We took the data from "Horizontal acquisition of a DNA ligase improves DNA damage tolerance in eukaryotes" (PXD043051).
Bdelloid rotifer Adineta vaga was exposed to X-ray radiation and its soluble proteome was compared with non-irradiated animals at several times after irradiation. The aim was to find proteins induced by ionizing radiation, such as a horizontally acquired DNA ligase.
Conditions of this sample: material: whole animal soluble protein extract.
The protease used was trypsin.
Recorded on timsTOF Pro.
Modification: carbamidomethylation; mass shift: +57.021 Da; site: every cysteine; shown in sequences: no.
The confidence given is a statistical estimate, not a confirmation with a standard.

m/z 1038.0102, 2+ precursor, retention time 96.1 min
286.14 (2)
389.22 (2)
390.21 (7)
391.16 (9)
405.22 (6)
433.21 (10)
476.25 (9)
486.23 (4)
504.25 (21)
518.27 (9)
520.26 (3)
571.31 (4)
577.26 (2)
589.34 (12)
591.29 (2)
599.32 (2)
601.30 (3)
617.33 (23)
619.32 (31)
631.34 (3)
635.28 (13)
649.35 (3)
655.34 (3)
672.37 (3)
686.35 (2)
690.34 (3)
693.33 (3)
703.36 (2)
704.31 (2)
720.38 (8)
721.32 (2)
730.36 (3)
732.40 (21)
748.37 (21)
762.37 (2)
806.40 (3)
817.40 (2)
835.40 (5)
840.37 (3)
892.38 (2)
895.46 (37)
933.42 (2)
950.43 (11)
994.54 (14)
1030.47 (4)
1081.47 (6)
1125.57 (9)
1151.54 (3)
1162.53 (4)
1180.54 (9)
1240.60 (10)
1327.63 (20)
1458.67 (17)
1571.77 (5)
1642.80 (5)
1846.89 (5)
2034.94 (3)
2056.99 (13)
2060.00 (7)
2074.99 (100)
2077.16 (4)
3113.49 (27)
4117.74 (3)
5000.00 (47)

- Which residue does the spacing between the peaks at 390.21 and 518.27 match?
  Observed difference: 128.06. Matching residue: glutamine (Q). Residue mass: 128.06.

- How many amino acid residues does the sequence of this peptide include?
  Its length is 19 residues.

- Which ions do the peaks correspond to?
  y4+ 390.21; y5+ +Q 518.27; y6+ +T 619.32; y7+ +I 732.40; y8+ +Y 895.46; y9+ +V 994.54; y10+ +M 1125.57; y11+ +D 1240.60; y13+ +M(ox)A 1458.67; y14+ +L 1571.77; y15+ +A 1642.80; y17+ +GF 1846.89; b3+ +LDG 286.14; b4+ +F 433.21; b5+ +A 504.25; b6+ +L 617.33; b8+ +M(ox)A 835.40; b9+ +D 950.43; b10+ +M 1081.47; b11+ +V 1180.54; y6-H2O+ 601.30; y13-NH3++ 721.32; b5-H2O+ 486.23; b6-H2O+ 599.32; b8-H2O+ 817.40; b11-H2O+ 1162.53; a4+ 405.22; a5+ 476.25; a6+ 589.34; precursor+ 2074.99; int. GFAL 389.22; int. DGFA 391.16

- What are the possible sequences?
  LDGFALM(ox)ADMVYITQSAGR (confidence 99%)

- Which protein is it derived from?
  U5 small nuclear ribonucleoprotein 200 kDa helicase (EDS130_LOCUS23231, A0A814TKL7, Adineta ricciae), residues 1074 to 1092 (shared; other genes: 9).

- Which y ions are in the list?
  y4, y5, y6, y7, y8, y9, y10, y11, y13, y14, y15 and y17.

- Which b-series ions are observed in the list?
  b3, b4, b5, b6, b8, b9, b10 and b11.

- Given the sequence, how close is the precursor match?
  Theoretical m/z = 1038.0005, thus error = +9.4 ppm.